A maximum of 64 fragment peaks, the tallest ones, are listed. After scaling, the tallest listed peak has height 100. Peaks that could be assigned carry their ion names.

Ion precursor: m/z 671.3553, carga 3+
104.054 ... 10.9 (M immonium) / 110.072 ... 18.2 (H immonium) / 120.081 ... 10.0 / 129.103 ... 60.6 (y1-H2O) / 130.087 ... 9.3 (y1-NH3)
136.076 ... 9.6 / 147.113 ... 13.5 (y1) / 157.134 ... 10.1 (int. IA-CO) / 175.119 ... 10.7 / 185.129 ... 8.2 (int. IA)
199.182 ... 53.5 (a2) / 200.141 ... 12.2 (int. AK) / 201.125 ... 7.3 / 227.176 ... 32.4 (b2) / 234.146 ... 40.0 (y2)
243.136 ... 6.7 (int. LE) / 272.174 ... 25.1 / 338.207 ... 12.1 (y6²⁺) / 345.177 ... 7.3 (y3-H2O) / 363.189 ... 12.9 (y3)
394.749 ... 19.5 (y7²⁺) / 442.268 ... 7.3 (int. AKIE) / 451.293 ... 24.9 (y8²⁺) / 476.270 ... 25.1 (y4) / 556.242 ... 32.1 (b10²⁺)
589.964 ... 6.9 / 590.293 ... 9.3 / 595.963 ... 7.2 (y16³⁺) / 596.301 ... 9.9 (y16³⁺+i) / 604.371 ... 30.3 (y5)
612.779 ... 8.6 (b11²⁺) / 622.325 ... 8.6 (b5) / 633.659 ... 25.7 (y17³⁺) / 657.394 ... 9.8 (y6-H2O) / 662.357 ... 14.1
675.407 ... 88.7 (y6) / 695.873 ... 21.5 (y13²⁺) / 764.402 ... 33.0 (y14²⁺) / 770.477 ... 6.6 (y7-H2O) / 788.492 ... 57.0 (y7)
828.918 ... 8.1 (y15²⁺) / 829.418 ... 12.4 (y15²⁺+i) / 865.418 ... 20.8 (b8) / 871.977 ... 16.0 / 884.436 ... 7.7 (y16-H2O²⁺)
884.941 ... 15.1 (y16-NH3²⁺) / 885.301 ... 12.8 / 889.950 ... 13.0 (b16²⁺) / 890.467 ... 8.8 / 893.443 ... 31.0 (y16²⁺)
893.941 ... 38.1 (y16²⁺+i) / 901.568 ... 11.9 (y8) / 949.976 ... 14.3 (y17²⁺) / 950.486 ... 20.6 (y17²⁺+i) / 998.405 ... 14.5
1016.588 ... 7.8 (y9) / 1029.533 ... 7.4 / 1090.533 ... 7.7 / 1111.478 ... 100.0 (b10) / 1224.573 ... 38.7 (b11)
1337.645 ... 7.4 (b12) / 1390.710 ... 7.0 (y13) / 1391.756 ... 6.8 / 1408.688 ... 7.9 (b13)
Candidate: ILEEHGADMDIIAKIESK, probability 0.99
PTMs: none
Theoretical neutral mass: 2011.0296 Da
Explained intensity: 87%
Bond coverage: 15 of 17
Precursor neutral mass: 2011.044 Da
Termini: one end was not made by the enzyme
Residues whose order the peaks leave open: G6-D8

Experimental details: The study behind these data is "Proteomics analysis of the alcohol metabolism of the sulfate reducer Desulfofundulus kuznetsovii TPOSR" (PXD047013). The biological material was derived from Desulfofundulus sp. TPOSR. Sample conditions: strain: TPOSR (DSM 110707); genome: GCF_011393055.1; material: cells; treatment: lactate (20 mM) as electron donor; time: mid-exponential phase. The protease here was trypsin. Spectra were recorded on Orbitrap Exploris 480 using HCD fragmentation.